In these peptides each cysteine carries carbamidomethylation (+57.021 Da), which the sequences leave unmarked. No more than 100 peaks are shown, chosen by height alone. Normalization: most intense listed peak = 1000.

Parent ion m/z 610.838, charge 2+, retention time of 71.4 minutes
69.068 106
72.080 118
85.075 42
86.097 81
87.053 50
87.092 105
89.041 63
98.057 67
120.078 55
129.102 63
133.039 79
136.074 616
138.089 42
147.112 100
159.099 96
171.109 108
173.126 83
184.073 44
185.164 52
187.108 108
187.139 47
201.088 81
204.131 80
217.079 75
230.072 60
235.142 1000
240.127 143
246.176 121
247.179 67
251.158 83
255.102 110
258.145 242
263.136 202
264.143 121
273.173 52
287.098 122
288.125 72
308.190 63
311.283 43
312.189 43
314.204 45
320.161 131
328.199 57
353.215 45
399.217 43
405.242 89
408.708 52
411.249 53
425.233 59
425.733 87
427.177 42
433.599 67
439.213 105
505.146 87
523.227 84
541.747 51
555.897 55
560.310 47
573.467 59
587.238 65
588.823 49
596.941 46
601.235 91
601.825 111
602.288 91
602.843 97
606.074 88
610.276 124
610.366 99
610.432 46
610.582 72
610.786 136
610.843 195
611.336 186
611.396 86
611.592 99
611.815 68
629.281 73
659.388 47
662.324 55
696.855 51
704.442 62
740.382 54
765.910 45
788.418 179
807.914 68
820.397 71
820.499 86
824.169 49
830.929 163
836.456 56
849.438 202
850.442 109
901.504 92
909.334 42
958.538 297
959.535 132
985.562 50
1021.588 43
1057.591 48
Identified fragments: 147.11 = y1 +K, 246.18 = y2 +V, 560.31 = y4 +WQ, 659.39 = y5 +V, 788.42 = y6 +E, 901.50 = y7 +I, 958.54 = y8 +G, 1057.59 = y9 +V, 263.14 = b2 +YV, 320.16 = b3 +G, 129.10 = y1-H2O, 235.14 = a2, 601.83 = p-H2O²⁺, 399.22 = int. VGIE, 72.08 = Imm-V, 86.10 = Imm-L/I, 136.07 = Imm-Y, 959.54 = y8 isotope
Peptide call: YVGIEVWQVK
Probability correct: 99%
Other candidates: none
Formula: C59H89N13O15; Bonds covered: 8 of 9; Neutral mass: 1219.661 Da; Order not shown by the fragments: W7-Q8

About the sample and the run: The sample material stems from Morus alba. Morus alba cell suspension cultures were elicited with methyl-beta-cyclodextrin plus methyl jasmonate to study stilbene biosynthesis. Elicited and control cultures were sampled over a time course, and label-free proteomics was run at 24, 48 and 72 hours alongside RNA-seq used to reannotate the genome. Conditions of this sample: material: suspension culture cells; extract: total protein, phenol extraction, tryptic digest. Enzyme: trypsin. MS/MS on 6550 iFunnel Q-TOF LC/MS, fragmentation by CID.